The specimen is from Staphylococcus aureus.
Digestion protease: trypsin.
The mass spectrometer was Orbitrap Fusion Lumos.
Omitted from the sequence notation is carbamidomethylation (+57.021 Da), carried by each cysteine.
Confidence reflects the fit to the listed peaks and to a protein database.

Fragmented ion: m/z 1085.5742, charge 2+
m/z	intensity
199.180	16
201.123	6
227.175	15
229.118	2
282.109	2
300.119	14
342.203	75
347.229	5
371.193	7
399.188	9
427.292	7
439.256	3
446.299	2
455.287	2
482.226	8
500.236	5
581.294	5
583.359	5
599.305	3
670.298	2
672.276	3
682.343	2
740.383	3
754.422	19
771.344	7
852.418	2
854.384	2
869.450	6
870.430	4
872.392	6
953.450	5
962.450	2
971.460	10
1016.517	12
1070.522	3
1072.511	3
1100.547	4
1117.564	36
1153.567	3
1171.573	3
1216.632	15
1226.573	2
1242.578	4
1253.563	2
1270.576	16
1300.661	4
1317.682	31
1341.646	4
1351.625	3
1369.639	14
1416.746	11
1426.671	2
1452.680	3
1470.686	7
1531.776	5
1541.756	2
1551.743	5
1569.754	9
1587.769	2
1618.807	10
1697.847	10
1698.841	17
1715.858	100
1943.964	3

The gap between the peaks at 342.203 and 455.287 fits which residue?
The observed gap, 113.084, agrees with the residue mass of leucine or isoleucine (L/I), 113.084.

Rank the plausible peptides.
IIDIPSDVTVTFDGNHVTVK [almost certain]

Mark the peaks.
y3 at 347.229 | y4 at 446.299 | y5 at 583.359 | y7 at 754.422 | y8 at 869.450 | y9 at 1016.517 | y10 at 1117.564 | y11 at 1216.632 | y12 at 1317.682 | y14 at 1531.776 | y15 at 1618.807 | y16 at 1715.858 | y18 at 1943.964 | b2 at 227.175 | b3 at 342.203 | b4 at 455.287 | y8-NH3 at 852.418 | y10-NH3 at 1100.547 | y12-NH3 at 1300.661 | y16-H2O at 1697.847 | y16-NH3 at 1698.841 | a2 at 199.180 | a4 at 427.292 | VT internal at 201.123 | ID internal at 229.118 | PSD-H2O internal at 282.109 | PSD internal at 300.119 | PSDV internal at 399.188 | IDIP internal at 439.256 | PSDVT internal at 500.236 | PSDVTV internal at 599.305

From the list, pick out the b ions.
b2, b3 and b4.